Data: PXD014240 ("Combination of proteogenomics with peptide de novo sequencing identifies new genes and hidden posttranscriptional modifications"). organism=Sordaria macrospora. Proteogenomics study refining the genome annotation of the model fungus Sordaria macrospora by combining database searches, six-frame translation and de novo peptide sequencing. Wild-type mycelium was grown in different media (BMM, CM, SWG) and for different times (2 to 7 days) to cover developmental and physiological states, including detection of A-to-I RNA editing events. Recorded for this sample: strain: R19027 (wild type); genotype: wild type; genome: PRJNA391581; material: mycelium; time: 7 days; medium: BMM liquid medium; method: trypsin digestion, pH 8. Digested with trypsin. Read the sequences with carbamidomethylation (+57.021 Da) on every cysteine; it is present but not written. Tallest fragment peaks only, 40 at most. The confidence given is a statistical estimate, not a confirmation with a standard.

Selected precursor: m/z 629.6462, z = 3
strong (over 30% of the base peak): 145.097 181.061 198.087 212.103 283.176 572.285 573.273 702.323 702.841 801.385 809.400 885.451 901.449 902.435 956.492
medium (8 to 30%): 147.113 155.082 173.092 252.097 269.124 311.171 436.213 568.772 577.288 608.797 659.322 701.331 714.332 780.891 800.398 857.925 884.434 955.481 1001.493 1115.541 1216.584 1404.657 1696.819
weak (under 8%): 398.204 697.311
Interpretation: TAPGGVSTTNVTVQ(deam)HSSSR, probability 60%; TAPGGVSTTN(deam)VTVQHSSSR, probability 30%
Assigned peaks, assuming the first: 145.097 -> a2 | 155.082 -> b2-18 | 173.092 -> b2 | 212.103 -> int PGG | 311.171 -> int PGGV | 398.204 -> int PGGVS | 436.213 -> y4 | 572.285 -> y17^3 | 573.273 -> y5 | 608.797 -> y11^2 | 659.322 -> y12^2 | 702.323 -> y6 | 702.841 -> y13^2 | 780.891 -> y15^2 | 800.398 -> y16-18^2 | 801.385 -> y7 | 809.400 -> y16^2 | 857.925 -> y17^2 | 884.434 -> y8-18 | 902.435 -> y8 | 1001.493 -> y9 | 1115.541 -> y10 | 1216.584 -> y11 | 1404.657 -> y13 | 1696.819 -> y17-18